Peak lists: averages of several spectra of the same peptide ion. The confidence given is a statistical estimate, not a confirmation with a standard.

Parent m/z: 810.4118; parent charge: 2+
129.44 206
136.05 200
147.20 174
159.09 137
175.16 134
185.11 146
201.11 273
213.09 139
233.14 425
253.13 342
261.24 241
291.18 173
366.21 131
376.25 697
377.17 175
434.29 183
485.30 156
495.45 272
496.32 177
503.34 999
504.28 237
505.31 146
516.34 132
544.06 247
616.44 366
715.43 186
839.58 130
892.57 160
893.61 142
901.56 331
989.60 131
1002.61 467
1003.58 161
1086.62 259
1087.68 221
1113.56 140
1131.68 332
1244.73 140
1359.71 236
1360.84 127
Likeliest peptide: IFDIETGEVLPDGSK - 99%
PTMs: none
Formula: C72H114N16O26
Calculated monoisotopic mass: 1618.8090 Da
Peaks accounted for: y(5) 503.34, b(3) 376.25, y(10) 1002.61, a(2) 233.14, y(6) 616.44, y(11) 1131.68, y(9) 901.56, b(2) 261.24, y(5) 13C 504.28, y(13) 1359.71, y(7) 715.43, b(3) 13C 377.17, y(1) 147.20, y(3) 291.18, y(10) 13C 1003.58, y(5)-18 485.30, y(12) 1244.73, y(11)-18 1113.56, y(13) 13C 1360.84

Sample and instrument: Organism: Zea mays. The fragmentation method was HCD. Low-resolution MS/MS; allow 0.5 m/z on fragment masses.